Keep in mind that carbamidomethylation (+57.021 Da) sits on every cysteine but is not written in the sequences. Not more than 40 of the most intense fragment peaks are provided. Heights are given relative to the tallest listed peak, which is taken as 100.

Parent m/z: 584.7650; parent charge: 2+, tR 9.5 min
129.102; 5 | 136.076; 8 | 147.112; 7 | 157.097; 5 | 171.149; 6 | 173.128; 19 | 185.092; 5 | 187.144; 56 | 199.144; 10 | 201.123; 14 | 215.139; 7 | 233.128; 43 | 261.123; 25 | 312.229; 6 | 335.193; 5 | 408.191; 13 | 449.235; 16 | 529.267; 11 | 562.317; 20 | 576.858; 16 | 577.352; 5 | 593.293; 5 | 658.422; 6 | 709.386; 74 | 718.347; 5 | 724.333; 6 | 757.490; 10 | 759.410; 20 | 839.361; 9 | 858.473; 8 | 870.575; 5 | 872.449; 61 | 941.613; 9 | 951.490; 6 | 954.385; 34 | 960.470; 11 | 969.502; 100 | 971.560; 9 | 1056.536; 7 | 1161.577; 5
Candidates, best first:
1) TLDDMSEMVK, very strong, 99%
Modifications: none; Theoretical neutral mass: 1167.5152 Da; Matched intensity: 18%; Neutral mass: 1167.515 Da; Residues the ladder does not order: T1-L2, S6-V9
What each peak is:
129.10: y1-H2O
147.11: y1
187.14: a2
215.14: b2
593.29: y5
724.33: y6
839.36: y7
954.39: y8

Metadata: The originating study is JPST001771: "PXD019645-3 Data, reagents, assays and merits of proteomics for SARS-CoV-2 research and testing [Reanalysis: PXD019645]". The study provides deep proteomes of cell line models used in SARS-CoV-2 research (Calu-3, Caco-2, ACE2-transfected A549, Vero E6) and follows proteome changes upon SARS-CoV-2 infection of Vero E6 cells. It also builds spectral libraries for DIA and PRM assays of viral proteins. Sample details: material: cells. The sample was digested using trypsin. Data were collected on Orbitrap Fusion Lumos.